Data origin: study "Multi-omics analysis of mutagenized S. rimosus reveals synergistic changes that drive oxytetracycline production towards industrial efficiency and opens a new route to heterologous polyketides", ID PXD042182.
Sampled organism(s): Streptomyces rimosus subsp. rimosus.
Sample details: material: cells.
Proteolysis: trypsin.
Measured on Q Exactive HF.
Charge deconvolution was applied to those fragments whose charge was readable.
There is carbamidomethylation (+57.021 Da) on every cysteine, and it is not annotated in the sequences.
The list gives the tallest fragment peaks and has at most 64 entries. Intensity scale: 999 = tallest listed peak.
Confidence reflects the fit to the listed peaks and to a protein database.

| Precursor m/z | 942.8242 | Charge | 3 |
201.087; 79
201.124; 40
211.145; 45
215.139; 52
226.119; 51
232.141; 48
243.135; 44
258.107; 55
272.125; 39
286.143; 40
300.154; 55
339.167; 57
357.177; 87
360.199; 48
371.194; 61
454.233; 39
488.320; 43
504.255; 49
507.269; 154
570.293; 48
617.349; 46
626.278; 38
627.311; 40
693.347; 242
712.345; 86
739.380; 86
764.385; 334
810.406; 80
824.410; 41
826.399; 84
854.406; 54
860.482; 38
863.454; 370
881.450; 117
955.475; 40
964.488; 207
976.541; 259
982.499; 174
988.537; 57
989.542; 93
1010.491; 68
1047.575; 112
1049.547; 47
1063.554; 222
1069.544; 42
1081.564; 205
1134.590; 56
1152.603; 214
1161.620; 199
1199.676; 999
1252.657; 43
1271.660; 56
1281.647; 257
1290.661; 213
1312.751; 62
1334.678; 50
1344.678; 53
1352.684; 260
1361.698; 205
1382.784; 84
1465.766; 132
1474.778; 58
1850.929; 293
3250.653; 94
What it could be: {"ERPQDIAATVAEALAENAIVAWFQGR": "high"}
PTMs: none
Formula: C125H196N36O39
Calculated mass: 2825.4460 Da
Source protein: Decarbamoylnovobiocin carbamoyltransferase (novN, A0ABY3YVV6)
Assigned peaks:
201.087; 79 internal AE
201.124; 40 internal TV
211.145; 45 unknown
215.139; 52 unknown
226.119; 51 internal PQ
232.141; 48 y2
243.135; 44 unknown
258.107; 55 unknown
272.125; 39 internal AEA
286.143; 40 unknown
300.154; 55 internal DIA
339.167; 57 unknown
357.177; 87 internal QDI
360.199; 48 y3
371.194; 61 internal DIAA
454.233; 39 internal PQDI
488.320; 43 unknown
504.255; 49 unknown
507.269; 154 y4
570.293; 48 unknown
617.349; 46 unknown
626.278; 38 unknown
627.311; 40 unknown
693.347; 242 y5
712.345; 86 unknown
739.380; 86 b6
764.385; 334 y6
810.406; 80 b7
824.410; 41 unknown
826.399; 84 unknown
854.406; 54 unknown
860.482; 38 unknown
863.454; 370 y7
881.450; 117 b8
955.475; 40 unknown
964.488; 207 b9-H2O
976.541; 259 y8
982.499; 174 b9
988.537; 57 unknown
989.542; 93 unknown
1010.491; 68 unknown
1047.575; 112 y9
1049.547; 47 unknown
1063.554; 222 b10-H2O
1069.544; 42 unknown
1081.564; 205 b10
1134.590; 56 b11-H2O
1152.603; 214 b11
1161.620; 199 y10
1199.676; 999 unknown
1252.657; 43 unknown
1271.660; 56 unknown
1281.647; 257 b12
1290.661; 213 y11
1312.751; 62 unknown
1334.678; 50 b13-H2O
1344.678; 53 y12-NH3
1352.684; 260 b13
1361.698; 205 y12
1382.784; 84 unknown
1465.766; 132 b14
1474.778; 58 y13
1850.929; 293 b18
3250.653; 94 unknown